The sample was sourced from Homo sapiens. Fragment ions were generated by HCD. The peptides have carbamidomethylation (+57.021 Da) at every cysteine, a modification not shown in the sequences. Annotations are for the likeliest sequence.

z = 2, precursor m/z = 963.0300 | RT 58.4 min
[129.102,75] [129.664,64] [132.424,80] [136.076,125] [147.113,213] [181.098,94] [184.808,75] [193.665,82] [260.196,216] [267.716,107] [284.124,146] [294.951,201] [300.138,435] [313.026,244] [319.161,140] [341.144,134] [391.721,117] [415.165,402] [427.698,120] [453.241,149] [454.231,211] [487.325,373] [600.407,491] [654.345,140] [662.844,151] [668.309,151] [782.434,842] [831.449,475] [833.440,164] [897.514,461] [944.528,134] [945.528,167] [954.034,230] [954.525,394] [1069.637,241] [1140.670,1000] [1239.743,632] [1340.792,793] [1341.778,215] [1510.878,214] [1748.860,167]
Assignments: 147.113 y1 +K | 260.196 y2 +I | 487.325 y4 +NL | 600.407 y5 +L | 1069.637 y9 | 1140.670 y10 +A | 1239.743 y11 +V | 1340.792 y12 +T | 897.514 y17++ | 300.138 b3 +MPA | 415.165 b4 +N(deam) | 129.102 y1-H2O | 668.309 b7-H2O | 954.034 prec-H2O++ | 954.525 prec-NH3++ | 284.124 internal-PAN(deam) | 341.144 internal-PAN(deam)G | 454.231 internal-PAN(deam)GL
Best hit: MPAN(deam)GLTVAQNQVLNLIK
Match probability: 99%
Runners-up: nothing close
Molecular formula: C84H145N23O26S | Monoisotopic mass: 1924.0452 Da | Share of listed intensity explained: 61% | Bonds covered: 11 of 17 | From protein: Replication protein A 32 kDa subunit (RPA2, P15927) | Organism: Homo sapiens | Residues whose order the peaks leave open: P2-A3, G5-L6, Q10-V13, N15-L16